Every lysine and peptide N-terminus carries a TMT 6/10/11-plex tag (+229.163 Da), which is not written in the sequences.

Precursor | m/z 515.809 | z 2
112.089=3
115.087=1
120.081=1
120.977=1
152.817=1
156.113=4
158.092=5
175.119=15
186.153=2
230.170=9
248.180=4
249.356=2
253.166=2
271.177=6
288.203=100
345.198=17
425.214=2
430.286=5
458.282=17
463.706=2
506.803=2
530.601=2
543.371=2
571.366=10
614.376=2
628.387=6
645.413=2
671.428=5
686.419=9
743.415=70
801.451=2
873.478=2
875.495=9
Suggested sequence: DLIGDLR
P(correct): 99%
Formula: C42[13C]4H80N11[15N]O14 | Monoisotopic mass: 1029.6021 Da | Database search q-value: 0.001 | Protein match: Annexin A10 (ANXA10, A0A8C0RZ82) | Protein positions: 66-72 | Order not shown by the fragments: none
Peak labels:
  175.119 y1
  288.203 y2
  686.419 y6
  345.198 b1
  458.282 b2
  571.366 b3
  628.387 b4
  743.415 b5
  158.092 y1-NH3
  271.177 y2-NH3
  430.286 a2
  543.371 a3
  506.803 prec-H2O 2+
  230.170 cleaved tag

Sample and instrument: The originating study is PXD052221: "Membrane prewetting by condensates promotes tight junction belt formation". In terms of species, the sample is from Canis lupus familiaris. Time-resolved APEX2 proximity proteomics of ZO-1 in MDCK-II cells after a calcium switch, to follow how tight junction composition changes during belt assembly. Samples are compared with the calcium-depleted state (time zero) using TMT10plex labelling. Sample conditions: strain: MDCK-II. Proteins were subjected to digestion with trypsin. Note that the instrument was Orbitrap Fusion Lumos.